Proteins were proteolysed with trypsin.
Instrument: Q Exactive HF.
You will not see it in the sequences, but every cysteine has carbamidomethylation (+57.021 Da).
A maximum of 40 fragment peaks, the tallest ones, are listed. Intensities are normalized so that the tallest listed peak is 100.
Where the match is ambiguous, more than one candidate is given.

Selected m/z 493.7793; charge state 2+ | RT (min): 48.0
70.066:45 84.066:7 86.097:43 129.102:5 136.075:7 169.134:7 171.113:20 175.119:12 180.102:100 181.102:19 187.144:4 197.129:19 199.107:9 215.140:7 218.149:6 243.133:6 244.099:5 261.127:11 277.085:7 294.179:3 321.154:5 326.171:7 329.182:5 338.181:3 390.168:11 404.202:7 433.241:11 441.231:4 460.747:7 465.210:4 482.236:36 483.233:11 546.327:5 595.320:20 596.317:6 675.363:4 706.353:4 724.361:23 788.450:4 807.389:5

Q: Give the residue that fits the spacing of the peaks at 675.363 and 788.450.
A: The match is leucine or isoleucine (L/I): gap 113.087, residue mass 113.084.

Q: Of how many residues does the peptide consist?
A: Number of residues: 9.

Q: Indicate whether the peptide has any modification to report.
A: No reportable modification.

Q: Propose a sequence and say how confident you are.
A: PTLEISQAK (0.99)

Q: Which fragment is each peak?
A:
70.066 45 imm P
84.066 7 n/a
86.097 43 imm L/I
129.102 5 y1-18
136.075 7 n/a
169.134 7 n/a
171.113 20 a2
175.119 12 n/a
180.102 100 n/a
181.102 19 n/a
187.144 4 n/a
197.129 19 n/a
199.107 9 b2
215.140 7 n/a
218.149 6 y2
243.133 6 n/a
244.099 5 n/a
261.127 11 n/a
277.085 7 n/a
294.179 3 b3-18
321.154 5 n/a
326.171 7 n/a
329.182 5 y3-17
338.181 3 y6^2
390.168 11 n/a
404.202 7 n/a
433.241 11 y4
441.231 4 b4
460.747 7 n/a
465.210 4 n/a
482.236 36 n/a
483.233 11 n/a
546.327 5 y5
595.320 20 n/a
596.317 6 n/a
675.363 4 y6
706.353 4 n/a
724.361 23 n/a
788.450 4 y7
807.389 5 n/a
Another precursor seems to contribute: LM(ox)EIGSYR, charge 2, m/z 492.75; its peaks: y1 175.119, b2 261.127, b3 390.168, y4 482.236, y5 595.320, y6 724.361